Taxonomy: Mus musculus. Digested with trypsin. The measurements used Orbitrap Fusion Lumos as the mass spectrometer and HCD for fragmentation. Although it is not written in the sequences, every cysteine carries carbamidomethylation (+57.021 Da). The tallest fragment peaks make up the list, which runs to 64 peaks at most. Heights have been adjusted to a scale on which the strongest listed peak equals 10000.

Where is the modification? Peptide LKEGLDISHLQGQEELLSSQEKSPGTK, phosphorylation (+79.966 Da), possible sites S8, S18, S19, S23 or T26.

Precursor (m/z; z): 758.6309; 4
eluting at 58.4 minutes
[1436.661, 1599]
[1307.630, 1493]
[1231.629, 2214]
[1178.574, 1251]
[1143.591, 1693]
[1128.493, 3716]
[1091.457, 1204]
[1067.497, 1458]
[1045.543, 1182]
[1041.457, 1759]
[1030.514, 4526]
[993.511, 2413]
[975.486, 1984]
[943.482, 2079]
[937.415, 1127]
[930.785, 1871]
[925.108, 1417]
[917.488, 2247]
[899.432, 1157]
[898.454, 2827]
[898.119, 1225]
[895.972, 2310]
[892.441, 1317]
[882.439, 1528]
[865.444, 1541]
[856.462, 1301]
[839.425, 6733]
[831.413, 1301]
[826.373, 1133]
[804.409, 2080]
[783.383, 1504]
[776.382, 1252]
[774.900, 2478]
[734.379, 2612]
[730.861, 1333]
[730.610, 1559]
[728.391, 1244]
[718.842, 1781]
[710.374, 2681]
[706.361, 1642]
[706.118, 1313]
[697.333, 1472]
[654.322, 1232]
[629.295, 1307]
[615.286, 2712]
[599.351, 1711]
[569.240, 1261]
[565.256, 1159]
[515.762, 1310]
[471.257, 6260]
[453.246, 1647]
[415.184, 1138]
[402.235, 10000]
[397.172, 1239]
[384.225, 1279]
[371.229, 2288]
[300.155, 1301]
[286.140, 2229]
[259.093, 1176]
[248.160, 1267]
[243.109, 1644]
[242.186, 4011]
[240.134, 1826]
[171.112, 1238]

The observation of y2 at 248.160 and y4 at 402.235 is consistent with S23 and inconsistent with T26. The signal assigned to y5 at 569.240, y6 at 697.333 and y7 at 826.373 is compatible with S23 and not with S19. Fits S23, not S18: y5 at 569.240, y6 at 697.333 and y9 at 1041.457. site: S23 | peptide: LKEGLDISHLQGQEELLSSQEKS(+79.97)PGTK.

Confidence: confident, 98%
Fragment ions:
402.235,y4
839.425,b15++
471.257,y5-H3PO4
1030.514,y10-H3PO4
242.186,b2
1128.493,y10
710.374,b13++
774.900,b14++
895.972,b16++
371.229,b3
286.140,GLD internal
943.482,y9-H3PO4
930.785,y25+++
1041.457,y9
599.351,y6-H3PO4
1143.591,y11-H3PO4
697.333,y6
515.762,y10-H3PO4++
300.155,EGL internal
856.462,b8
384.225,y4-H2O
248.160,y2
569.240,y5
728.391,y7-H3PO4
171.112,GL internal
259.093,EE internal
899.432,y16++
415.184,EGLD internal
826.373,y7
937.415,y8-NH3